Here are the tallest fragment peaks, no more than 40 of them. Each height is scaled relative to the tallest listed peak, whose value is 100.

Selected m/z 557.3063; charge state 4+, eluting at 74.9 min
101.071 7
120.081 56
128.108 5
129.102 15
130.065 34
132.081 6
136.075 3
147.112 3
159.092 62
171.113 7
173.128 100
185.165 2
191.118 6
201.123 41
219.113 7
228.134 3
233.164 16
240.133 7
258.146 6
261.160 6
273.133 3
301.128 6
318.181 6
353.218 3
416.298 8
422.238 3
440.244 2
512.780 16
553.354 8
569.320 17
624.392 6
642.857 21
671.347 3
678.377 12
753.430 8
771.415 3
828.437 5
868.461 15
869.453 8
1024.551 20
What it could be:
1. TVLGSINWAFLGVDEAHRLK, probability 99%
Share of listed intensity explained: 87%; Cleavages seen: 13 of 19; Observed mass: 2225.196 Da
Identified fragments:
y1+ 147.112
y3+ 416.298
y4+ 553.354
y5+ 624.392
y6+ 753.430
y7+ 868.461
y9+ 1024.551
y9++ 512.780
y10++ 569.320
y11++ 642.857
y12++ 678.377
y13++ 771.415
y14++ 828.437
b2+ 201.123
y1-H2O+ 129.102
b4-H2O+ 353.218
b5-H2O+ 440.244
a2+ 173.128
int. LG 171.113
int. AF-CO 191.118
int. AF 219.113
int. IN 228.134
int. FL-CO 233.164
int. LGS-H2O 240.133
int. LGS 258.146
int. FL 261.160
int. NW-CO 273.133
int. NW 301.128
int. FLG 318.181
imm. F 120.081
imm. W 159.092

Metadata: Source organism: Homo sapiens. Recorded for this sample: material: cells; method: Q Exactive LC-MS/MS. The fragmentation method was HCD.